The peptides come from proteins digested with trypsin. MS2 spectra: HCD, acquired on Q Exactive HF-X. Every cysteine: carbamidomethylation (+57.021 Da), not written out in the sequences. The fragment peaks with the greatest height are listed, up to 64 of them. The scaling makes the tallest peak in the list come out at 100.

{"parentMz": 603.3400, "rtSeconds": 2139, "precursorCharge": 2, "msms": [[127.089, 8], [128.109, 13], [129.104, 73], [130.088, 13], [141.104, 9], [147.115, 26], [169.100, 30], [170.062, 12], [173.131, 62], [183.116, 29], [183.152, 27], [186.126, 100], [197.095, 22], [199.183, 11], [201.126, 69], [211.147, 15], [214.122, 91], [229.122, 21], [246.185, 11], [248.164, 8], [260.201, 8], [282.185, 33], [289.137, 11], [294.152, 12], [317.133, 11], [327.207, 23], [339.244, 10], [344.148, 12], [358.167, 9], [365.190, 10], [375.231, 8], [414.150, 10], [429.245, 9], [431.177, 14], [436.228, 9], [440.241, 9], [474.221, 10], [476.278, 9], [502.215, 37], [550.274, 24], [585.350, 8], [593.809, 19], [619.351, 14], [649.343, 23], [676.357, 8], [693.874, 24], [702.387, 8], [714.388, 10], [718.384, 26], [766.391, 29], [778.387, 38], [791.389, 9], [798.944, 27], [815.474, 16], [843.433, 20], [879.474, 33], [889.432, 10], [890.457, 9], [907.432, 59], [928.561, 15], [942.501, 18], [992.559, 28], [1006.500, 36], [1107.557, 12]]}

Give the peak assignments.
147.115 -> y1 +K; 619.351 -> y6; 766.391 -> y7 +M(ox); 879.474 -> y8 +I; 440.241 -> y8^2; 992.559 -> y9 +I; 214.122 -> b2 +NV; 327.207 -> b3 +I; 129.104 -> y1-H2O; 130.088 -> y1-NH3; 201.126 -> y2-NH3; 702.387 -> y7-CH4SO; 815.474 -> y8-CH4SO; 928.561 -> y9-CH4SO; 197.095 -> b2-NH3; 186.126 -> a2

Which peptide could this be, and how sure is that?
  NVIIM(ox)SSQVAK, probability 99%
Looks chimeric with: VTVEEVNAAM(ox)K/2 at m/z 603.81, with 294.152 -> y2; 365.190 -> y3; 436.228 -> y4; 550.274 -> y5; 649.343 -> y6; 778.387 -> y7; 907.432 -> y8; 1006.500 -> y9; 1107.557 -> y10